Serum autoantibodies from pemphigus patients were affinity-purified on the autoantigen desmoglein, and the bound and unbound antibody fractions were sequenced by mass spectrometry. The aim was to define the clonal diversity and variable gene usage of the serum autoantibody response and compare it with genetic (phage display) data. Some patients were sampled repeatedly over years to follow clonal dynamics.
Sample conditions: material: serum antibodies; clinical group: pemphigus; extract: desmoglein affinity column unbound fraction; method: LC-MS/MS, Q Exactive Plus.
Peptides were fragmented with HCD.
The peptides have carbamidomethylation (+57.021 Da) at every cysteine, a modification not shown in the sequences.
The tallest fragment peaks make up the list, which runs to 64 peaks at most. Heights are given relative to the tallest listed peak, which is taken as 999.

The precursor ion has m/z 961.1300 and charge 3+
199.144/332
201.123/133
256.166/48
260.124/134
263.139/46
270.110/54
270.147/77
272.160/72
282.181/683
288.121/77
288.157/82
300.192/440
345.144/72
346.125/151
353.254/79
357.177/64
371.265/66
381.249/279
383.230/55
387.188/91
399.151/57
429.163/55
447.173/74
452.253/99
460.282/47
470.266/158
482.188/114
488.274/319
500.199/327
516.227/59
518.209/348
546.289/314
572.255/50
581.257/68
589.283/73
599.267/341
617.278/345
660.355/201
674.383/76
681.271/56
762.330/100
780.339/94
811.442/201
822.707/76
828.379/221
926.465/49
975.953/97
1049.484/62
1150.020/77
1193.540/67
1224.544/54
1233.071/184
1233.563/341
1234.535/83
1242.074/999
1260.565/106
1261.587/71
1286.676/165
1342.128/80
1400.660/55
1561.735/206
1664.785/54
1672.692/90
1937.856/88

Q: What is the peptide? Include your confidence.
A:
  VVTVPSSNFGTQTYTCNVDHKPSNTK - 99%

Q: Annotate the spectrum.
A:
1242.074,y22++
282.181,b3-H2O
300.192,b3
1233.563,y22-NH3++
199.144,b2
546.289,y5
381.249,b4-H2O
811.442,y7
1233.071,y22-H2O++
201.123,internal-VT
975.953,y17++
1342.128,y24++
1150.020,y20++
674.383,y6
1193.540,y21++
1049.484,y18++
1400.660,y12
1664.785,y14
926.465,y8